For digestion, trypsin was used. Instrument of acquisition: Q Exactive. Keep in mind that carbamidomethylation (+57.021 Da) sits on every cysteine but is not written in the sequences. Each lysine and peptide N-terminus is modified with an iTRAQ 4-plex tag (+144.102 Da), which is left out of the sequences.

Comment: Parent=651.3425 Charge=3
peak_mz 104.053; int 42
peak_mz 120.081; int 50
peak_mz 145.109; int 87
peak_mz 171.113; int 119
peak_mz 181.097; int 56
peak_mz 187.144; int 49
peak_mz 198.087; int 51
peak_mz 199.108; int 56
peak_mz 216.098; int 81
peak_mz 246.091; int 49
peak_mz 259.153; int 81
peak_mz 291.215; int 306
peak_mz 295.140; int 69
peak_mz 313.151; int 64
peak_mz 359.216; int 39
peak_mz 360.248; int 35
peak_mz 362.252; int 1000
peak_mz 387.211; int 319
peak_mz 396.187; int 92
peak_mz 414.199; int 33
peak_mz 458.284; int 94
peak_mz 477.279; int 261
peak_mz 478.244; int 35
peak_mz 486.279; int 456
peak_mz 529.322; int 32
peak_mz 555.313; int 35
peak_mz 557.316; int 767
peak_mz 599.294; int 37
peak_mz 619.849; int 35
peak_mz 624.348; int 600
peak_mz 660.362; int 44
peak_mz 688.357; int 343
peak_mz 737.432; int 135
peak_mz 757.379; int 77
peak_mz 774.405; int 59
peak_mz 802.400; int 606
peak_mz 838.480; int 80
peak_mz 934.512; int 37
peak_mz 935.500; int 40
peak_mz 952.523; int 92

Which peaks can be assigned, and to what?
291.215 = y1 +K, 362.252 = y2 +A, 477.279 = y3 +D, 624.348 = y4 +F, 737.432 = y5 +I, 838.480 = y6 +T, 952.523 = y7 +N, 259.153 = b1 +N, 387.211 = b2 +Q, 486.279 = b3 +V, 557.316 = b4 +A, 688.357 = b5 +M, 802.400 = b6 +N, 934.512 = y7-H2O, 935.500 = y7-NH3, 774.405 = y13-H2O 2+, 359.216 = a2, 458.284 = a3, 529.322 = a4, 660.362 = a5, 171.113 = internal VA, 181.097 = internal PT-H2O, 198.087 = internal TN-H2O, 199.108 = internal PT, 216.098 = internal TN, 246.091 = internal MN, 295.140 = internal NPT-H2O, 313.151 = internal NPT, 414.199 = internal PTNT, 104.053 = Imm-M, 120.081 = Imm-F, 145.109 = whole tag

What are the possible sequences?
* NQVAMNPTNTIFDAK	almost certain, 99%

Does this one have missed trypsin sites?
No missed cleavages.

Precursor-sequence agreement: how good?
The m/z should be 651.3432 in theory, so the error is -1.0 ppm.

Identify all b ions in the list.
b1, b2, b3, b4, b5 and b6.